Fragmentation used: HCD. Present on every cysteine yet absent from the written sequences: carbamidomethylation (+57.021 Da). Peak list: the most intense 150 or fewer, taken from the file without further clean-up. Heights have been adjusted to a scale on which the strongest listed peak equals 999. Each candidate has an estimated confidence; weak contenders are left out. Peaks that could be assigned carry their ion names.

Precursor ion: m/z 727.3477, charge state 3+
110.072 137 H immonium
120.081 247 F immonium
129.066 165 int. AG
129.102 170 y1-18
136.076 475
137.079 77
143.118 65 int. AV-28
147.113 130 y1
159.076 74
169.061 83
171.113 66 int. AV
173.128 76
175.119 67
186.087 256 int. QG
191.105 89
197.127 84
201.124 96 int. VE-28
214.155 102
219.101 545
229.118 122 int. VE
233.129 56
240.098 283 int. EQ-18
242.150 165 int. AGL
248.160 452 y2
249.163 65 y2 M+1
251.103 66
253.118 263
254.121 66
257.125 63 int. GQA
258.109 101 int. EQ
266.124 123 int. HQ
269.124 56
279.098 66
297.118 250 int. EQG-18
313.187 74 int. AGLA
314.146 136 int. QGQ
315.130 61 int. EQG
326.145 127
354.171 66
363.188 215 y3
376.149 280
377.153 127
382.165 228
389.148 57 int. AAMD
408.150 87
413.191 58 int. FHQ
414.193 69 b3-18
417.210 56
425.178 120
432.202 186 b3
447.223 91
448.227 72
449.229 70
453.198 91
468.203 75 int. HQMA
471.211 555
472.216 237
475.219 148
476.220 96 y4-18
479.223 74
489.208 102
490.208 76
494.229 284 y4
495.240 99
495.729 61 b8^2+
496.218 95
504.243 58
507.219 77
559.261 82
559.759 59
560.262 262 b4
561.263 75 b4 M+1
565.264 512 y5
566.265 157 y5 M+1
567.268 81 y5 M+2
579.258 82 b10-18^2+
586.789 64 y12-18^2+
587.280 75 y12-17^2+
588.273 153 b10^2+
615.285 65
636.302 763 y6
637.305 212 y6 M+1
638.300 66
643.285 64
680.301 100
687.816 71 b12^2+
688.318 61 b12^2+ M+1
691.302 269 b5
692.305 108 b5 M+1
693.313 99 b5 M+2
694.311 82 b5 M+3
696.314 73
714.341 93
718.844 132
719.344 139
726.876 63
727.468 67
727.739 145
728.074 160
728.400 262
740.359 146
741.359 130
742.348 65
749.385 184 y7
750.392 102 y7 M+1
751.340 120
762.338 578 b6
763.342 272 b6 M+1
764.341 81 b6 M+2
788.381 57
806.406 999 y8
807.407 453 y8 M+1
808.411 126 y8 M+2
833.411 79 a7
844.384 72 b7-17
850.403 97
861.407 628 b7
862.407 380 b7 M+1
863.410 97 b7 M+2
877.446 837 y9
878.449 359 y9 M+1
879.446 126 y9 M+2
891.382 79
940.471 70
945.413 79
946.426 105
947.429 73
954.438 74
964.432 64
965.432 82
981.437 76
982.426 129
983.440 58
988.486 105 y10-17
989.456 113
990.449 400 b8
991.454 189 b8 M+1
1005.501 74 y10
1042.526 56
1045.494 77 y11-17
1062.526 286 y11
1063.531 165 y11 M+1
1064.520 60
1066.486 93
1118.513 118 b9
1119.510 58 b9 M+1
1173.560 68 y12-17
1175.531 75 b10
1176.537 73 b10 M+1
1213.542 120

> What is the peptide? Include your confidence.
FFHQMAVEQGQAGLAAMDTK [0.99]

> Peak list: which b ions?
b3, b4, b5, b6, b7, b8, b9, b10 and b12.

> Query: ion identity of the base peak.
The signal at m/z 806.406 is annotated y8: the last 8 residues (GLAAMDTK), charge 1+.